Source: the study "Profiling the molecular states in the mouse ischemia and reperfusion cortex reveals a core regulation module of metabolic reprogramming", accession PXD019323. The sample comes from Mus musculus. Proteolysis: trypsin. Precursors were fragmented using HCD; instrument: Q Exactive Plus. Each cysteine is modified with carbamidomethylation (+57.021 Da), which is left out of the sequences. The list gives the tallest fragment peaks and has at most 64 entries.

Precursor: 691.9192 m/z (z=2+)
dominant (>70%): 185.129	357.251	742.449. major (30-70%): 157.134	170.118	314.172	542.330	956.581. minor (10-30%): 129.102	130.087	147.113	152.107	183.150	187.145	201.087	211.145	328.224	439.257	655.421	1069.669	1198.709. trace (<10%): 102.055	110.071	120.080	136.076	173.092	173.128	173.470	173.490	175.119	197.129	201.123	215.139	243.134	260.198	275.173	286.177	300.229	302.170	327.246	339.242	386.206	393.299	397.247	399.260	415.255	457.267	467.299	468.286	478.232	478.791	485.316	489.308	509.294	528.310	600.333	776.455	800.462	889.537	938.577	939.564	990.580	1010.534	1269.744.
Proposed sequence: LAELK[hydroxyisobutyryl]SLGQPIK - strong
Theoretical neutral mass: 1381.8181 Da
Precursor mass error: +4.2 ppm
Matched intensity: 78%
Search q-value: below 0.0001
Measured neutral mass: 1381.824 Da
Residues the ladder does not order: G8-Q9
What each peak is: y(1) (147.113), y(2) (260.198), y(3) (357.251), y(5) (542.330), y(6) (655.421), y(7) (742.449), y(8) (956.581), y(8)²⁺ (478.791), y(9) (1069.669), y(10) (1198.709), y(11) (1269.744), b(2) (185.129), b(3) (314.172), y(1)-H2O (129.102), y(1)-NH3 (130.087), y(3)-H2O (339.242), y(4)-H2O (467.299), y(4)-NH3 (468.286), y(8)-H2O (938.577), a(2) (157.134), a(3) (286.177), int AE-CO (173.092), int SL-CO (173.128), int PI-CO (183.150), int AE (201.087), int SL (201.123), int PI (211.145), int EL-CO (215.139), int EL (243.134), int LK[hydroxyisobutyryl]-CO (300.229), int K[hydroxyisobutyryl]S (302.170), int LK[hydroxyisobutyryl] (328.224), int SLGQ (386.206), int LK[hydroxyisobutyryl]S-H2O (397.247), int LK[hydroxyisobutyryl]S (415.255), int ELK[hydroxyisobutyryl]-H2O (439.257), int ELK[hydroxyisobutyryl] (457.267), imm. E (102.055)